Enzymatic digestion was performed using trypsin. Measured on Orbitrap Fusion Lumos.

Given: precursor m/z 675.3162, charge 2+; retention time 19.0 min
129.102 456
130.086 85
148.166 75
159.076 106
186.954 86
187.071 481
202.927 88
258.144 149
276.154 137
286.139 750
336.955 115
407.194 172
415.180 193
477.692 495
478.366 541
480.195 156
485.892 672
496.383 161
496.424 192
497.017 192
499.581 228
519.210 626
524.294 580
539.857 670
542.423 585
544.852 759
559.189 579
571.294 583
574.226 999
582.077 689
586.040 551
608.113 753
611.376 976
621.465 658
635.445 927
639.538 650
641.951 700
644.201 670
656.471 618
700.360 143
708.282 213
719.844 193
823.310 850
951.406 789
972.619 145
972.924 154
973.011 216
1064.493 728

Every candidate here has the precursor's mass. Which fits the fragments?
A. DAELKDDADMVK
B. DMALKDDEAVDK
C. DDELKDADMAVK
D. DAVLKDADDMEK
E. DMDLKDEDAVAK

D fits best. Matched b and y ions per candidate: 1 for A, 0 for B, 0 for C, 8 for D and 0 for E.

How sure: secure
Identified fragments:
y1-18	129.102
y1-17	130.086
a2	159.076
b2	187.071
a3	258.144
y2	276.154
b3	286.139
y3	407.194
y6	708.282
y7	823.310
y8	951.406
y9	1064.493